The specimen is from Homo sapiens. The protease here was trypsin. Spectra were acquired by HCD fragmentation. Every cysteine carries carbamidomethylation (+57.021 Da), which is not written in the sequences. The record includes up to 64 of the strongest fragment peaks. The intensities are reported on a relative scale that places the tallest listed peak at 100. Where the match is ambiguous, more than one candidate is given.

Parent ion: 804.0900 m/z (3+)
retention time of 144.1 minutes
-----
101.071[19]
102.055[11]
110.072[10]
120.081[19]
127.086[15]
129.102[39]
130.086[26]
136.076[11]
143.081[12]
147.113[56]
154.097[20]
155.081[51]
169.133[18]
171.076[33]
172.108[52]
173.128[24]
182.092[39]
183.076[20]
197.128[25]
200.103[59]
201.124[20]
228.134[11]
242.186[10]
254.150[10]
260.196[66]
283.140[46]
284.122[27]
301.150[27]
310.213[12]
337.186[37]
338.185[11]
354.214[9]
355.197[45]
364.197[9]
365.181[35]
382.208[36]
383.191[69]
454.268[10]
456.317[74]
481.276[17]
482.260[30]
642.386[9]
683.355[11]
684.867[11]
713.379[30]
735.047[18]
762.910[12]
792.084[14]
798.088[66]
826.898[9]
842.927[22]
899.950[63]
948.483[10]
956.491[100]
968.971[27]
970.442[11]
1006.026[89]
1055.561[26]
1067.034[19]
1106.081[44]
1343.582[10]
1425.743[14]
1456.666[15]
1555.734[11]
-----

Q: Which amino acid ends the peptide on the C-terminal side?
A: The residue is lysine (K).

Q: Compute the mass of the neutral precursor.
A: The calculation (m/z − 1.00728) × 3 returns 2409.248 Da.

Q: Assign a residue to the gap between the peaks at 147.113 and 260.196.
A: Observed difference: 113.083. Matching residue: leucine or isoleucine (L/I). Residue mass: 113.084.

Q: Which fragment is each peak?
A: 147.113 is y1 +K; 260.196 is y2 +I; 456.317 is y4 +PV; 642.386 is y6 +GE; 684.867 is y11++; 1425.743 is y12 +G; 713.379 is y12++; 762.910 is y13++ +V; 842.927 is y14++ +C; 899.950 is y15++ +N; 956.491 is y16++ +L; 1006.026 is y17++ +V; 1055.561 is y18++ +V; 1106.081 is y19++ +T; 200.103 is b2 +QA; 301.150 is b3 +T; 129.102 is y1-H2O; 130.086 is y1-NH3; 242.186 is y2-H2O; 182.092 is b2-H2O; 183.076 is b2-NH3; 283.140 is b3-H2O; 284.122 is b3-NH3; 382.208 is b4-H2O; 383.191 is b4-NH3; 481.276 is b5-H2O; 482.260 is b5-NH3; 968.971 is b17-H2O++; 1067.034 is b19-H2O++; 101.071 is a1; 172.108 is a2; 798.088 is precursor-H2O+++; 127.086 is int(GP-CO); 155.081 is int(GP); 169.133 is int(PV-CO); 173.128 is int(TV-CO); 197.128 is int(PV); 201.124 is int(TV); 228.134 is int(LN); 254.150 is int(VGP); 310.213 is int(PVI); 102.055 is E immonium; 120.081 is F immonium; 136.076 is Y immonium

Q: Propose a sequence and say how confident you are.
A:
* QATVVLNCVGPYRFYGEPVIK | confident, 99%

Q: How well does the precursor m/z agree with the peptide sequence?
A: Error in ppm: -1.4 (calculated m/z 804.0911).

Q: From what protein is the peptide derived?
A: Saccharopine dehydrogenase-like oxidoreductase (SCCPDH, Q8NBX0), residues 91 to 111.

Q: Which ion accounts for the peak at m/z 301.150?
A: m/z 301.150 is due to b3, that is, the first 3 residues (QAT), charge 1+.